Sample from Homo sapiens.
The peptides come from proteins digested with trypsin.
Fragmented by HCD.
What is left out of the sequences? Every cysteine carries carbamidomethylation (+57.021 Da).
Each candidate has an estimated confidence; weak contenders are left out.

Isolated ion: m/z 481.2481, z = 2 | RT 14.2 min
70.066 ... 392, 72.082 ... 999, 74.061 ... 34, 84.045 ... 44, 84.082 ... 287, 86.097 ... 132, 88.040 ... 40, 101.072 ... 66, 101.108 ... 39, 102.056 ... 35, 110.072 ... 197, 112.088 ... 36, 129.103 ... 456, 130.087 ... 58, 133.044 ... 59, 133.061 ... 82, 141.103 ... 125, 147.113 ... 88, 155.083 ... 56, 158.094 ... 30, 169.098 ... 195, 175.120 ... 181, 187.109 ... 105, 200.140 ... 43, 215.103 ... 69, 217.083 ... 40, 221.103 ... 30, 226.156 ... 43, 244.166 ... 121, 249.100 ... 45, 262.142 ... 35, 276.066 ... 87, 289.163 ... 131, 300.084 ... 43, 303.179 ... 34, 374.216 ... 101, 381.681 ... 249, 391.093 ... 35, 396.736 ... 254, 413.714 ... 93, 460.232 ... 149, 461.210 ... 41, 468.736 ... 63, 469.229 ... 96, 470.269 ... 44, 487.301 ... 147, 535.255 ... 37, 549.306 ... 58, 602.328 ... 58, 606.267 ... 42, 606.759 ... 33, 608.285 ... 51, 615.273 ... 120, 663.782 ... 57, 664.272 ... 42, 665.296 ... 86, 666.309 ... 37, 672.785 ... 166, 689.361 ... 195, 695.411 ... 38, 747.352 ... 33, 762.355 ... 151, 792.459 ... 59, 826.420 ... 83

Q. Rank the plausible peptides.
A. KAPGFGDNR - 99%

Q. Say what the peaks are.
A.
  175.12 y1
  289.16 y2
  461.21 y4
  608.29 y5
  665.30 y6
  762.36 y7
  381.68 y7^2+
  200.14 b2
  158.09 y1-NH3
  169.10 b4-NH3^2+
  101.11 a1
  70.07 imm. P
  84.08 imm. K-NH3
  88.04 imm. D
  112.09 imm. R-NH3

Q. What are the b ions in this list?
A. b2.

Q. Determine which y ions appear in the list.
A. y1, y2, y4, y5, y6 and y7.

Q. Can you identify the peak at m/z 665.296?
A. m/z 665.296 is labelled y6, which refers to the last 6 residues (GFGDNR), charge 1+.